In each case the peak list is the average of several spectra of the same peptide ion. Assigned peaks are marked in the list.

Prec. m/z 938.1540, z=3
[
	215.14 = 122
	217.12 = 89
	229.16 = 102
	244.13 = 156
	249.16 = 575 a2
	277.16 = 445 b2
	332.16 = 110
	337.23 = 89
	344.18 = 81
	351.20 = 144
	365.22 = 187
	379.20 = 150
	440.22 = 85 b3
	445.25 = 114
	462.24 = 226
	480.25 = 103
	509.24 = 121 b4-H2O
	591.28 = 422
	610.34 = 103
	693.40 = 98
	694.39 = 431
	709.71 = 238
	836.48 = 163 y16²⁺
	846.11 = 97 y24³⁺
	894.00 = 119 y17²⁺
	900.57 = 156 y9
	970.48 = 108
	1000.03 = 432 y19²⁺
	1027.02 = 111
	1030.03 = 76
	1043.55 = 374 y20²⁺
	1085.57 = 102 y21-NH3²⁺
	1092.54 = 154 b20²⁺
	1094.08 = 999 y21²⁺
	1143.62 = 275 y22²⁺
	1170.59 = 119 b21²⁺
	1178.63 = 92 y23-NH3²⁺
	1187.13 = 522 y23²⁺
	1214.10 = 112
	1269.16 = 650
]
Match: YLYSVTSPDDSLRQATDSALRGVIGK
Certainty: fairly confident, 90%
Elemental formula: C122H198N34O42
Calculated mass: 2811.4403 Da
Protein match: Modulator of FtsH protease HflK (hflK, P0ABC7)
Organism: Escherichia coli
Stretches of unproven order: Y1-L2, P8-D9, S11-D17, S18-L20, G22-K26

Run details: The sample originates from Escherichia coli. The fragmentation method was HCD.